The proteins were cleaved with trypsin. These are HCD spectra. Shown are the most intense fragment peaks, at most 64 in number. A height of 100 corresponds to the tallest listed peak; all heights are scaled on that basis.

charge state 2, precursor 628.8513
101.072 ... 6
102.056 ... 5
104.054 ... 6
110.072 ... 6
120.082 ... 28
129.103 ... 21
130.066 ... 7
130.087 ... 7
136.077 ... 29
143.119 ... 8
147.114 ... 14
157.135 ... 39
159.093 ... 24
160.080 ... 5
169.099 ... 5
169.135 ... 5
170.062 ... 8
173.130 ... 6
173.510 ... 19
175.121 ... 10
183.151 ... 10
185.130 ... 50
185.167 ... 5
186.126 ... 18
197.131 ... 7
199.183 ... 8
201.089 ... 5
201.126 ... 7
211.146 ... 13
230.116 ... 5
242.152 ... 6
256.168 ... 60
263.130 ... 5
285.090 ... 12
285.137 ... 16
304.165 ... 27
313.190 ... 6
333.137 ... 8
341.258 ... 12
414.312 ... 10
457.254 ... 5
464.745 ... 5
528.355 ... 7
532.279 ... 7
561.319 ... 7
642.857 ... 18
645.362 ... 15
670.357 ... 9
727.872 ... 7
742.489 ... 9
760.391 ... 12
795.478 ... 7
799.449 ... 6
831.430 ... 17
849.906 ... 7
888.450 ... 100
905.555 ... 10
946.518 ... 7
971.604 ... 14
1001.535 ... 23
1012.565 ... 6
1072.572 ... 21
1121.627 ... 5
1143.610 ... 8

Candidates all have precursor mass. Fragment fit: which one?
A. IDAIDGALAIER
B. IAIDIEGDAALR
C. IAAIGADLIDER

Candidate C. b and y ions that find a matching peak: 3 for A, 4 for B and 12 for C.

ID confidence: high
Assigned peaks:
- y1, 175.121
- y2, 304.165
- y4, 532.279
- y5, 645.362
- y6, 760.391
- y7, 831.430
- y8, 888.450
- y9, 1001.535
- y10, 1072.572
- y11, 1143.610
- b2, 185.130
- b3, 256.168
- a2, 157.135
- int. AIG, 242.152
- int. AAIG, 313.190
- imm. E, 102.056